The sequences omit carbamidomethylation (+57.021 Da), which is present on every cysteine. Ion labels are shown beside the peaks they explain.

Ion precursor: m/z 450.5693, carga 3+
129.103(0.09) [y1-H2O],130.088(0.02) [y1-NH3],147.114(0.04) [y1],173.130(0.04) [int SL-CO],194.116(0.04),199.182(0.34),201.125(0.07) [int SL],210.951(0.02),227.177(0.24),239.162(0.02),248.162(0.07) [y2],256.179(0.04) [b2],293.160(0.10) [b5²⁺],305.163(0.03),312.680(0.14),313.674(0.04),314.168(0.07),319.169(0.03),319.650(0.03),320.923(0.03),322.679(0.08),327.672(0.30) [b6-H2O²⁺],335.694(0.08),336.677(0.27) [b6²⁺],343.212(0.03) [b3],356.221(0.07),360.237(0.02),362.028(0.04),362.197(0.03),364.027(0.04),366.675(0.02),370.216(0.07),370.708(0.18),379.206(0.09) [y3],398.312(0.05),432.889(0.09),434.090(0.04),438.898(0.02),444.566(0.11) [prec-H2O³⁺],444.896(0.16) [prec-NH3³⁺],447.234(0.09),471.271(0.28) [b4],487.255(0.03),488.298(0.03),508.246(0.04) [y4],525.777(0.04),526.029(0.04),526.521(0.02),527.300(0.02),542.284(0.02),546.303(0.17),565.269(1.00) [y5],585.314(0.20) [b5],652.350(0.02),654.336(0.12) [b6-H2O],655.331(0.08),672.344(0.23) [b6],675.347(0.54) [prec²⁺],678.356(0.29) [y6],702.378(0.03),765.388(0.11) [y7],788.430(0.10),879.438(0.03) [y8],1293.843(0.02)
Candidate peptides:
1. RVSQNSLGEMTK (confidence 0.99)
Mods: none
Calculated mass: 1348.6769 Da
Intensity explained: 62%
Backbone bonds with an ion: 10 of 11
Protein: Kinase D-interacting substrate of 220 kDa (KIDINS220, Q9ULH0)
Species: Homo sapiens
Observed mass: 1348.686 Da
Residues the ladder does not order: R1-V2

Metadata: Species sampled: Homo sapiens. Proteolysis was carried out with trypsin. Fragmentation: HCD.